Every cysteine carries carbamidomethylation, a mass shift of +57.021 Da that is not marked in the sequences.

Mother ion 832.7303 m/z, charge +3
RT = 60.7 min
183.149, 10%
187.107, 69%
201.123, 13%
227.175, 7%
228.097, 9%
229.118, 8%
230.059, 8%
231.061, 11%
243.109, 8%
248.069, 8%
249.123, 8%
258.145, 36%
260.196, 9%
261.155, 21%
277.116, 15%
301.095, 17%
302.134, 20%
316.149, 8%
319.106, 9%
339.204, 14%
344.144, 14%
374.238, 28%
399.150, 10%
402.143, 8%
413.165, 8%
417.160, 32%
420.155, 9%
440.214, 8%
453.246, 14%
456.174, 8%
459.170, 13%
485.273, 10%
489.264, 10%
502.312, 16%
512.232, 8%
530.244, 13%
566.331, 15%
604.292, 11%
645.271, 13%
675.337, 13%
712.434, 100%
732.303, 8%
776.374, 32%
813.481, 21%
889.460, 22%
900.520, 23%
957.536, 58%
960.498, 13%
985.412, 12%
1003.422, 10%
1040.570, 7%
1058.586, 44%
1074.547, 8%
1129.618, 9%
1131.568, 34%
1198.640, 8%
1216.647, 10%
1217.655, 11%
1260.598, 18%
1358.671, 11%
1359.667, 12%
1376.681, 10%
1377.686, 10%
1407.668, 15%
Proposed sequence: SVDDLDSSTTVCSATGSTPIQNIK
Est. probability: 99%
Modifications: only the fixed ones; Chemical formula: C101H170N28O43S; Error: -0.3 ppm; Bond coverage: 16 of 23; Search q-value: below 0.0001; Measured neutral mass: 2495.169 Da; Stretches of unproven order: S1-V2, S8-V11, P19-Q21, I23-K24
Peak identities: [(187.107, "b2"), (201.123, "internal-TV"), (229.118, "internal-DL"), (230.059, "internal-CS-H2O"), (231.061, "internal-DD"), (243.109, "internal-QN"), (248.069, "internal-CS"), (260.196, "y2"), (301.095, "internal-CSA-H2O"), (302.134, "b3"), (316.149, "internal-LDS"), (319.106, "internal-CSA"), (339.204, "internal-PIQ"), (344.144, "internal-DDL"), (374.238, "y3"), (399.150, "b4-H2O"), (417.160, "b4"), (420.155, "internal-CSAT"), (453.246, "internal-PIQN"), (459.170, "internal-DDLD"), (485.273, "y4-NH3"), (512.232, "b5-H2O"), (530.244, "b5"), (566.331, "internal-PIQNI"), (645.271, "b6"), (712.434, "y6"), (732.303, "b7"), (813.481, "y7"), (900.520, "y8"), (957.536, "y9"), (1003.422, "b10-H2O"), (1040.570, "y10-H2O"), (1058.586, "y10"), (1129.618, "y11"), (1198.640, "y12-H2O"), (1216.647, "y12"), (1217.655, "y12 isotope"), (1358.671, "y13-H2O"), (1359.667, "y13-NH3"), (1376.681, "y13"), (1377.686, "y13 isotope")]
Likely also present: SGIFEGNALTADEVNK (2+), giving b3 258.145, y2 261.155, y4 489.264, y5 604.292, y7 776.374, y8 889.460, y9 960.498, y10 1074.547, y11 1131.568, y12 1260.598, y13 1407.668

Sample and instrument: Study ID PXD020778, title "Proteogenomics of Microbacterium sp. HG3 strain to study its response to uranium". The biological material was derived from Microbacterium sp. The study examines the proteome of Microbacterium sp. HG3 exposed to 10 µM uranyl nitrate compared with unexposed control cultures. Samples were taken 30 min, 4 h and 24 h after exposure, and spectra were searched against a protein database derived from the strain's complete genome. Proteins were separated by SDS-PAGE, gel bands were excised and digested with trypsin, and peptides were analysed by nanoLC-MS/MS with a 180-min gradient on a Q Exactive HF. The peptides result from digestion with trypsin. Analysis was carried out on Q Exactive HF.